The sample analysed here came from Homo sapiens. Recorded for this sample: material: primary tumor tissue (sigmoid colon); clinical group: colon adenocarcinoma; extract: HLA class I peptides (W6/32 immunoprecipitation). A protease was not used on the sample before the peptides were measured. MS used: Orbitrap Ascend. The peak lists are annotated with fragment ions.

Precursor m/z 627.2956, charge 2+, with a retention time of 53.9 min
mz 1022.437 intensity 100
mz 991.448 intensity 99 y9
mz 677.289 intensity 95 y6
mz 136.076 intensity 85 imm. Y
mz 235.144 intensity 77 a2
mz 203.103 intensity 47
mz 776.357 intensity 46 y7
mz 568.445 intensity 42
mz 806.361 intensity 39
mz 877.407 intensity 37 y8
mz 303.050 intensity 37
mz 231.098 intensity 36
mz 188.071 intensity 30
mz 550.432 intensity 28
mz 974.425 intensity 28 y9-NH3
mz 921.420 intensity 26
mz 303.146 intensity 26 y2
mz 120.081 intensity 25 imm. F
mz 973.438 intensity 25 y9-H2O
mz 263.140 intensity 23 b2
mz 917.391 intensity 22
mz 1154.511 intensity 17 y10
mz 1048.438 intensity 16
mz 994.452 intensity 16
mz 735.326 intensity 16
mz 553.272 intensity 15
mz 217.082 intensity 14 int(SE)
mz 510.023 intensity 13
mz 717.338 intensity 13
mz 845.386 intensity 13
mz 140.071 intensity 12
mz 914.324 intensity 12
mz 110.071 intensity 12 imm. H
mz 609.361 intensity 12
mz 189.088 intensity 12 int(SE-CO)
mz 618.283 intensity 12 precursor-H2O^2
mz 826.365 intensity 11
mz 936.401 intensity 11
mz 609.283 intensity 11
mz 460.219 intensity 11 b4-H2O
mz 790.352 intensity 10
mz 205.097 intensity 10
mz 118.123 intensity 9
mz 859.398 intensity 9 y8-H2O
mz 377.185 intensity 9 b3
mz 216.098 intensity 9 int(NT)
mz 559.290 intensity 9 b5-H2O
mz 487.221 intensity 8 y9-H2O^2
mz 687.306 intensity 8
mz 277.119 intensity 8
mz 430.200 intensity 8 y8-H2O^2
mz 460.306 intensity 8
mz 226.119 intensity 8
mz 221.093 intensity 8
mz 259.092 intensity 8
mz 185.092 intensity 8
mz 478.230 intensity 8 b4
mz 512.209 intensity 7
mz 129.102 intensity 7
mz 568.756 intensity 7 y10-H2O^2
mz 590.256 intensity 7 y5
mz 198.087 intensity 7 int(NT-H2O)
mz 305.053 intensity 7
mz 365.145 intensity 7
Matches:
* VYNTVSEGTHF, probability 99%
Formula: C56H80N14O19
Precursor error: +3.4 ppm
Bond coverage: 7 of 10
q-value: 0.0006
Protein match: Zinc transporter ZIP6 (SLC39A6, Q13433)
Protein positions: 191-201
Species: Homo sapiens
Order not shown by the fragments: E7-T9, H10-F11
Looks chimeric with: TESEAQRDMW (2+, m/z 626.77): y1 205.097, b2 231.098, y5 735.326, y6 806.361, b8 917.391, y8 1022.437, b9 1048.438